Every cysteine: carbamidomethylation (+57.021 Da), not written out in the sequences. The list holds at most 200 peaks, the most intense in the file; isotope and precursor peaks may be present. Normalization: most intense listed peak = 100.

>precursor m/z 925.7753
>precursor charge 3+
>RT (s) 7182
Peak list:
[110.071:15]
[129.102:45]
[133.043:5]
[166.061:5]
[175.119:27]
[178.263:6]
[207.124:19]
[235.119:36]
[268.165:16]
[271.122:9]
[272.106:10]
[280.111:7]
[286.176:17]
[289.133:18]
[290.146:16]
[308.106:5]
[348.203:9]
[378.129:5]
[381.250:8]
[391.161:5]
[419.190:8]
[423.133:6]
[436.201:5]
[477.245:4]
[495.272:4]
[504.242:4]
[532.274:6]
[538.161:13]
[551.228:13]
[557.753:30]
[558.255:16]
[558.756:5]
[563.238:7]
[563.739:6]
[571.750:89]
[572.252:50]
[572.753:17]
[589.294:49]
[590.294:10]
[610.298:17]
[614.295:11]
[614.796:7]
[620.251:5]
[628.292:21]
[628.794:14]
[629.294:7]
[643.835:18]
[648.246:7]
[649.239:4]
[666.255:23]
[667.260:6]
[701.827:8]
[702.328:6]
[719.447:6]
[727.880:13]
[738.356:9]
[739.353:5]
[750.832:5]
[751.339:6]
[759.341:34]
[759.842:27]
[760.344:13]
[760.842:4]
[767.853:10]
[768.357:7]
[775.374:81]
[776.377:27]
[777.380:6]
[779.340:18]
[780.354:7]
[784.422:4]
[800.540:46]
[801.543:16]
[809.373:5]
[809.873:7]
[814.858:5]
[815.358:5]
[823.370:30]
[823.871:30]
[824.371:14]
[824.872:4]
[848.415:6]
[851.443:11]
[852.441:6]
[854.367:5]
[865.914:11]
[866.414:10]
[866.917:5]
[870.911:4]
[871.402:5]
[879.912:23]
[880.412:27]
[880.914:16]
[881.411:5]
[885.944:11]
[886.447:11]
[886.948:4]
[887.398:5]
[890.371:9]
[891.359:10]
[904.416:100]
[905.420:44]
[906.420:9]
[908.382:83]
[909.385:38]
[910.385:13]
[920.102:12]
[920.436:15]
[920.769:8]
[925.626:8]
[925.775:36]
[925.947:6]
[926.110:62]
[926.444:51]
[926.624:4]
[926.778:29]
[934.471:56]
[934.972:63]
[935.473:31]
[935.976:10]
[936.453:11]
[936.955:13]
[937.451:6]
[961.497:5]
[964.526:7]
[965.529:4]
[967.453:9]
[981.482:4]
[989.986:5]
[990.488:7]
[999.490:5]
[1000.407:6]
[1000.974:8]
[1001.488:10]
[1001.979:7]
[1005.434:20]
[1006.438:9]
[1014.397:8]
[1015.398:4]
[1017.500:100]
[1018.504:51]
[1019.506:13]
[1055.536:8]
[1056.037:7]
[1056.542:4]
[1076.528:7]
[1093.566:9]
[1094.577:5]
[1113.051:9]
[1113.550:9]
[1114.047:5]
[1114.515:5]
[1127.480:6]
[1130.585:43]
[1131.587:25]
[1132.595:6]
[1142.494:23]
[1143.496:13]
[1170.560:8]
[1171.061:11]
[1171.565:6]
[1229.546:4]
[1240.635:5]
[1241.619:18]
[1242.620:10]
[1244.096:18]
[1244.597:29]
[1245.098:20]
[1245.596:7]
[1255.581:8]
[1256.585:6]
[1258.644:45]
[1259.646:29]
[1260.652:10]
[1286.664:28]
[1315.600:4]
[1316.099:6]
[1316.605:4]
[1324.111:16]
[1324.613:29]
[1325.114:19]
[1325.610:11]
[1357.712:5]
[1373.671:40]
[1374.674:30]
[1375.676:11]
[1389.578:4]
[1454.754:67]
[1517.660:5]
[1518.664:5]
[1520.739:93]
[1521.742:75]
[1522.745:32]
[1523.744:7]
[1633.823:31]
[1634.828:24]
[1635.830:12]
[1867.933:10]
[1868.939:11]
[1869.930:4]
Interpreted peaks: 175.119 is y1 +R | 290.146 is y2 +D | 419.190 is y3 +E | 532.274 is y4 +L | 589.294 is y5 +G | 775.374 is y6 +W | 904.416 is y7 +E | 1017.500 is y8 +I | 1130.585 is y9 +L | 1258.644 is y10 +Q | 1373.671 is y11 +D | 1520.739 is y12 +F | 1633.823 is y13 +I | 885.944 is y14++ +H | 1867.933 is y15 +P | 934.471 is y15++ | 1055.536 is y17++ +IE | 1113.051 is y18++ +D | 1170.560 is y19++ +D | 1244.096 is y20++ +F | 1324.111 is y21++ +C | 289.133 is b2 +KC | 436.201 is b3 +F | 551.228 is b4 +D | 666.255 is b5 +D | 779.340 is b6 +I | 908.382 is b7 +E | 1005.434 is b8 +P | 1142.494 is b9 +H | 571.750 is b9++ | 1255.581 is b10 +I | 628.292 is b10++ | 701.827 is b11++ +F | 1517.660 is b12 +D | 759.341 is b12++ | 823.370 is b13++ +Q | 879.912 is b14++ +L | 936.453 is b15++ +I | 1000.974 is b16++ +E | 887.398 is y7-NH3 | 999.490 is y8-H2O | 1240.635 is y10-H2O | 1241.619 is y10-NH3 | 989.986 is y16-H2O++ | 990.488 is y16-NH3++ | 1315.600 is y21-NH3++ | 271.122 is b2-H2O | 272.106 is b2-NH3 | 648.246 is b5-H2O | 890.371 is b7-H2O | 891.359 is b7-NH3 | 563.238 is b9-NH3++ | 750.832 is b12-NH3++ | 814.858 is b13-NH3++ | 870.911 is b14-H2O++ | 871.402 is b14-NH3++ | 751.339 is a6 | 920.102 is p-NH3+++ | 925.775 is p+++ | 207.124 is int. PH-CO | 235.119 is int. PH | 280.111 is int. CF-CO | 308.106 is int. CF | 348.203 is int. PHI | 378.129 is int. FDD | 391.161 is int. FDQ | 423.133 is int. CFD | 477.245 is int. IEPH | 495.272 is int. PHIF | 504.242 is int. IFDQ | 538.161 is int. CFDD | 610.298 is int. PHIFD | 738.356 is int. PHIFDQ | 110.071 is imm H | 133.043 is imm C(cam) | 563.739 is b9-NH3++ 13C | 572.252 is b9++ 13C | 572.753 is b9++ 13C2 | 590.294 is y5 13C | 628.794 is b10++ 13C | 629.294 is b10++ 13C2 | 667.260 is b5 13C | 702.328 is b11++ 13C | 759.842 is b12++ 13C | 760.344 is b12++ 13C2 | 760.842 is b12++ 13C3 | 776.377 is y6 13C | 777.380 is y6 13C2 | 815.358 is b13-NH3++ 13C | 823.871 is b13++ 13C | 824.371 is b13++ 13C2 | 824.872 is b13++ 13C3 | 880.412 is b14++ 13C | 880.914 is b14++ 13C2 | 881.411 is b14++ 13C3 | 886.447 is y14++ 13C | 886.948 is y14++ 13C2 | 905.420 is y7 13C | 906.420 is y7 13C2 | 909.385 is b7 13C | 910.385 is b7 13C2 | 920.436 is p-NH3+++ 13C | 920.769 is p-NH3+++ 13C2 | 926.110 is p+++ 13C | 926.444 is p+++ 13C2 | 926.778 is p+++ 13C3 | 934.972 is y15++ 13C | 935.473 is y15++ 13C2 | 935.976 is y15++ 13C3 | 936.955 is b15++ 13C | 937.451 is b15++ 13C2 | 1006.438 is b8 13C | 1018.504 is y8 13C | 1019.506 is y8 13C2 | 1056.037 is y17++ 13C | 1056.542 is y17++ 13C2 | 1113.550 is y18++ 13C | 1114.047 is y18++ 13C2 | 1131.587 is y9 13C | 1132.595 is y9 13C2 | 1143.496 is b9 13C | 1171.061 is y19++ 13C | 1171.565 is y19++ 13C2 | 1242.620 is y10-NH3 13C | 1244.597 is y20++ 13C | 1245.098 is y20++ 13C2 | 1245.596 is y20++ 13C3 | 1256.585 is b10 13C | 1259.646 is y10 13C | 1260.652 is y10 13C2 | 1316.099 is y21-NH3++ 13C | 1316.605 is y21-NH3++ 13C2 | 1324.613 is y21++ 13C | 1325.114 is y21++ 13C2 | 1325.610 is y21++ 13C3 | 1374.674 is y11 13C | 1375.676 is y11 13C2 | 1518.664 is b12 13C | 1521.742 is y12 13C | 1522.745 is y12 13C2 | 1523.744 is y12 13C3 | 1634.828 is y13 13C | 1635.830 is y13 13C2 | 1868.939 is y15 13C | 1869.930 is y15 13C2
Top candidate: KCFDDIEPHIFDQLIEWGLEDR, secure
Modified residues: only the fixed ones | Chemical formula: C125H183N31O39S | Theoretical neutral mass: 2774.3010 Da | Mass error: +1.1 ppm | Share of listed intensity explained: 82% | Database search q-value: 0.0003 | Measured neutral mass: 2774.304 Da | Residues the ladder does not order: none

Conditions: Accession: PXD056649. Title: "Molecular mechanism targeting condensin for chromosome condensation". The sample was obtained from Saccharomyces cerevisiae. Experimental condition: material: recombinant full-length Sgo1 with condensin holo-complex; treatment: BS3 crosslinking; extract: gel band, GluC then trypsin digest. The protein sample was treated with trypsin for digestion. The data come from Orbitrap Fusion Lumos.